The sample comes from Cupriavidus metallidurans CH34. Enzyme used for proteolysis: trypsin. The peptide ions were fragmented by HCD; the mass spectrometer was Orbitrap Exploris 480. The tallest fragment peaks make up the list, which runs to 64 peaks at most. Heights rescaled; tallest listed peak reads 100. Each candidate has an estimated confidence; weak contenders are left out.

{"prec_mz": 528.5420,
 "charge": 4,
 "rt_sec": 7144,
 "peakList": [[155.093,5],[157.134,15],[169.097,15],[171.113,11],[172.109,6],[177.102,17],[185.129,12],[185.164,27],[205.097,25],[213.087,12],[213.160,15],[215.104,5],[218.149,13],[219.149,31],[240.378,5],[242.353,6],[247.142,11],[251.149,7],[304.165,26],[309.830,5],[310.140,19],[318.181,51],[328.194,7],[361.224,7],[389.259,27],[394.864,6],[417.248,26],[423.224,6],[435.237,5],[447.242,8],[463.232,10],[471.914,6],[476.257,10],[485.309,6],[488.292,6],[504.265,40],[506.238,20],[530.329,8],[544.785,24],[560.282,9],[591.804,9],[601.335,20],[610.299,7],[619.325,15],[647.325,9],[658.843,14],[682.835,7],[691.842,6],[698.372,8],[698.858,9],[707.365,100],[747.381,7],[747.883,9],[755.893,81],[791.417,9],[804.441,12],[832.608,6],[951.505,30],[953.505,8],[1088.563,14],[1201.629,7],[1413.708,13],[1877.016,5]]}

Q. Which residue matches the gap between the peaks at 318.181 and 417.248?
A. The match is valine (V): gap 99.067, residue mass 99.068.

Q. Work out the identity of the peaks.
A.
218.149 y2
506.238 y4
619.325 y5
804.441 y6
951.505 y7
476.257 y7²⁺
1088.563 y8
544.785 y8²⁺
601.335 y9²⁺
658.843 y10²⁺
1413.708 y11
707.365 y11²⁺
471.914 y11³⁺
755.893 y12²⁺
504.265 y12³⁺
791.417 y13²⁺
171.113 b2
318.181 b3
417.248 b4
530.329 b5
698.372 y11-H2O²⁺
698.858 y11-NH3²⁺
747.381 y12-NH3²⁺
157.134 internal IA-CO
169.097 internal AP
177.102 internal GF-CO
185.129 internal IA
185.164 internal VI-CO
205.097 internal GF
213.087 internal PD
213.160 internal VI
219.149 internal FV-CO
247.142 internal FV
251.149 internal LH
304.165 internal GFV
310.140 internal PPD
423.224 internal PPDL
463.232 internal PDLH
560.282 internal PPDLH
610.299 internal PDLHF
747.883 y12-NH3²⁺+i

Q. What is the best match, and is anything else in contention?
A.
1) LGFVIAPPDLHFK[Carbamidomethyl]LC[Carbamidomethyl]QAK | probable, 90%

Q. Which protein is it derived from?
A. Aminotransferase family protein (Rmet_2513, Q1LKD6), residues 245 to 262.

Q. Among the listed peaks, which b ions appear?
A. b2, b3, b4 and b5.